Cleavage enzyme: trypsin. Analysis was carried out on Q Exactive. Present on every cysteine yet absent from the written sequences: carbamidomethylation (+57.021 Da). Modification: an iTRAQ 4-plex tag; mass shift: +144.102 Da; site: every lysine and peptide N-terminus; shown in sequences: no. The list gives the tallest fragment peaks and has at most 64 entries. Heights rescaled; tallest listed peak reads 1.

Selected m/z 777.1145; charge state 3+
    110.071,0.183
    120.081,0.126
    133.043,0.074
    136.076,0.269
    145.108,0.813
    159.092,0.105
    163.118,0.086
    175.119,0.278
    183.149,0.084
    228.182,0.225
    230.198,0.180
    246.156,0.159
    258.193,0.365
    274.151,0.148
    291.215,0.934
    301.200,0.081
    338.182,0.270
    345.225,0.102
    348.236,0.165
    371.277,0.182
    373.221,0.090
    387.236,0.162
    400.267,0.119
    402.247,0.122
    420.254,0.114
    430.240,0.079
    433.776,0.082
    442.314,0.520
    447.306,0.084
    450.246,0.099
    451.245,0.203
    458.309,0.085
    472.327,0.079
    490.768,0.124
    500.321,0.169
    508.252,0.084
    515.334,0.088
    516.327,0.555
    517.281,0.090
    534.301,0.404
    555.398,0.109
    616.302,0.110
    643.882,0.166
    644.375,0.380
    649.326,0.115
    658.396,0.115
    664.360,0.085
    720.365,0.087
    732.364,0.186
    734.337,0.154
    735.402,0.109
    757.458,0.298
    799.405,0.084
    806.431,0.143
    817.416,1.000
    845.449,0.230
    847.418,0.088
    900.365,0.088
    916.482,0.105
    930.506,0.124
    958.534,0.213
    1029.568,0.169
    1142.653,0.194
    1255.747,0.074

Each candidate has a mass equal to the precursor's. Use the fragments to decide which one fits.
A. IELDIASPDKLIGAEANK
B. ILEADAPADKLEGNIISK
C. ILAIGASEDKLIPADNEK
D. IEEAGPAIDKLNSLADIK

(C)
The matched b and y ions number 4 for A, 5 for B, 13 for C and 3 for D.

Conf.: very strong, 99%
Annotation: 291.215 is y1 +K | 420.254 is y2 +E | 534.301 is y3 +N | 649.326 is y4 +D | 720.365 is y5 +A | 817.416 is y6 +P | 930.506 is y7 +I | 658.396 is y9 2+ +KL | 258.193 is b1 +I | 371.277 is b2 +L | 442.314 is b3 +A | 555.398 is b4 +I | 643.882 is b10 2+ | 402.247 is y2-H2O | 799.405 is y6-H2O | 230.198 is a1 | 145.108 is whole tag